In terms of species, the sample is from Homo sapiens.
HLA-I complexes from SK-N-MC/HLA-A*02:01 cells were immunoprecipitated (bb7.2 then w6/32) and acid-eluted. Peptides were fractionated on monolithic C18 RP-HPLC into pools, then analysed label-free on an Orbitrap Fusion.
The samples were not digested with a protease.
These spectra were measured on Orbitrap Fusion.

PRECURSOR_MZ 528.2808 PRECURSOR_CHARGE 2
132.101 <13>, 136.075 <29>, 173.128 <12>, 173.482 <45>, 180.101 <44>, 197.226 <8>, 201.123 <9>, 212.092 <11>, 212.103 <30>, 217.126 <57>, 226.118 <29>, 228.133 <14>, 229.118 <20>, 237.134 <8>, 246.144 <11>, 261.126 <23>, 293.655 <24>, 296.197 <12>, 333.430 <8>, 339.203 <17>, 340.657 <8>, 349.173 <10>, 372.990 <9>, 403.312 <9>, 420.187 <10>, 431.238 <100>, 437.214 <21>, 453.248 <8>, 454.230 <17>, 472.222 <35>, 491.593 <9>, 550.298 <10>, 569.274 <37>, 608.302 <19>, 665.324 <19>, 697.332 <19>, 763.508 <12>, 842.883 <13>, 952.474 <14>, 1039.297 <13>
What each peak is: {"132.101": "y1 +I", "246.144": "y2 +N", "261.126": "b2 +IM[Oxidation]", "472.222": "b4 +PN", "569.274": "b5 +P", "697.332": "b6 +Q", "228.133": "y2-H2O", "229.118": "y2-NH3"}
Rank 1: IM[Oxidation]PNPQLNI (confidence 99%)
Modified residues: oxidation on M2; Error: -1.0 ppm; Share of listed intensity explained: 21%; Backbone bonds with an ion: 6 of 8; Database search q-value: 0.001; Measured neutral mass: 1054.547 Da